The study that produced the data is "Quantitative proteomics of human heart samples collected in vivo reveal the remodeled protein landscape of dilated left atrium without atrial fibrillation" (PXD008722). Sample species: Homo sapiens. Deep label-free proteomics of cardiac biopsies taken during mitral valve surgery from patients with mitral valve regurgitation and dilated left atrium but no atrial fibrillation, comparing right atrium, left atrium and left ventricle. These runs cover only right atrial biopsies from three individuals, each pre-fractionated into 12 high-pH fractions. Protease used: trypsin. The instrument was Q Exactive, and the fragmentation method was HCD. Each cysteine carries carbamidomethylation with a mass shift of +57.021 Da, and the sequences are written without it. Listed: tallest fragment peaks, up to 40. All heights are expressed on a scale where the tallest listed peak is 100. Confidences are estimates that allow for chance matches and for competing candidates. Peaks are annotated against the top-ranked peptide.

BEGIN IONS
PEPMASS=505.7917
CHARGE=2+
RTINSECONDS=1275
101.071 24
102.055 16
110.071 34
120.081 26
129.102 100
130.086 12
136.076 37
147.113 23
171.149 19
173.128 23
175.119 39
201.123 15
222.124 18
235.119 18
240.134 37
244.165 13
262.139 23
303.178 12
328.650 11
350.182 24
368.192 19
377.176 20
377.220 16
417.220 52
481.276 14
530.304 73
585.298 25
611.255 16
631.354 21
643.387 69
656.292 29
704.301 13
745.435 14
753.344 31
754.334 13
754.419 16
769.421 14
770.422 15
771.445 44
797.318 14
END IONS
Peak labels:
175.12 y1 +R
303.18 y2 +Q
417.22 y3 +N
530.30 y4 +L
643.39 y5 +L
771.45 y6 +Q
240.13 b2 +(pyro)-QK
368.19 b3 +Q
481.28 b4 +L
754.42 y6-NH3
222.12 b2-H2O
350.18 b3-H2O
101.07 immonium Q
Best hit: (pyro)-QKQLLNQR, 99%
PTMs: cyclisation to pyroglutamate on the N-terminus
Molecular formula: C43H75N15O13
Theoretical neutral mass: 1009.5669 Da
Precursor mass error: +1.9 ppm
Bonds covered: 6 of 7
Protein match: Tripartite motif-containing protein 54 (TRIM54, Q9BYV2)
Organism: Homo sapiens
Observed mass: 1009.569 Da